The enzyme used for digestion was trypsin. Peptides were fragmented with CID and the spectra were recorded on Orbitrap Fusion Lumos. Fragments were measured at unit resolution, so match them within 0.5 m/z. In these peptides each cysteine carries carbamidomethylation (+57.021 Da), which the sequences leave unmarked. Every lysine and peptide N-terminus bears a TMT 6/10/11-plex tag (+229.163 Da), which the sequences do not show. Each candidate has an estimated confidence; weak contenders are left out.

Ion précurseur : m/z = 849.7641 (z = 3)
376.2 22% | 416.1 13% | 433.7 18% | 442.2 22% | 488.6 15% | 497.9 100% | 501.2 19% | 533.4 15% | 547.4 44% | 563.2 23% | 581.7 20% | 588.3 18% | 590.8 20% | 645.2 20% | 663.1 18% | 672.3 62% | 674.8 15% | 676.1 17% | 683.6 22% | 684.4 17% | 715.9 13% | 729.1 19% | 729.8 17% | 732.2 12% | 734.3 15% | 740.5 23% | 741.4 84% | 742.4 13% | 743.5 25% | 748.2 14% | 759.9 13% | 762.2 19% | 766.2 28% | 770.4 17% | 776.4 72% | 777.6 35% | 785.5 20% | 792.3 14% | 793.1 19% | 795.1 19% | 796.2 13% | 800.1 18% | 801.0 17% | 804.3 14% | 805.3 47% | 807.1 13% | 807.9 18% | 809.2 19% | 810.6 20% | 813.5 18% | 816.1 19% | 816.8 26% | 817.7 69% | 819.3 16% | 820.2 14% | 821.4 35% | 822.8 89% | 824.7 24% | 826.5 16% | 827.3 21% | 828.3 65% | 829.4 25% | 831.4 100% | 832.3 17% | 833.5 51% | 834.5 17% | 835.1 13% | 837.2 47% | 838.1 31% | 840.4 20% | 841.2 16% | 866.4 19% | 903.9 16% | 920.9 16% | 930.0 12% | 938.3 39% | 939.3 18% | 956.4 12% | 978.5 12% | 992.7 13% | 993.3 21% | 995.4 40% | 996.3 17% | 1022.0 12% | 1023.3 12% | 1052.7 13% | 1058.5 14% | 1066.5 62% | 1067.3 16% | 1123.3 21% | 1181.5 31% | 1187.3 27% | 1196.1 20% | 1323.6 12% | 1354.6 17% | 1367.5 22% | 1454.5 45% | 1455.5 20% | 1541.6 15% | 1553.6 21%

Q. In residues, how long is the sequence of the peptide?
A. The peptide has 21 residues.

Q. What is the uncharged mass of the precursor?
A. 2546.270 Da [(m/z − 1.00728) × 3].

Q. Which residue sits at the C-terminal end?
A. Residue: arginine (R).

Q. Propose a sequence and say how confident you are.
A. TIIDGHQVSGEDAGNNFFLQR (prob. 99%)

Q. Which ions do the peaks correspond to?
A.
y3	416.1
b6^2+	433.7
b7^2+	497.9
b8^2+	547.4
y4	563.2
b9^2+	590.8
b4	672.3
b11-H2O^2+	674.8
b12^2+	741.4
b14^2+	805.3
b6	866.4
y7 or y17^2+	938.3
y8	995.4
y8 13C	996.3
y19^2+	1052.7
y9 or b18^2+	1066.5
y10	1181.5
y12	1367.5
y13	1454.5
y13 13C	1455.5
y14	1553.6

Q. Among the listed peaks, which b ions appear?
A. b4, b6, b7, b8, b9, b12 and b14.

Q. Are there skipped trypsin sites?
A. Missed cleavages: none.

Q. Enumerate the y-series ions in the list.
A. y3, y4, y8, y10, y12, y13, y14 and y19.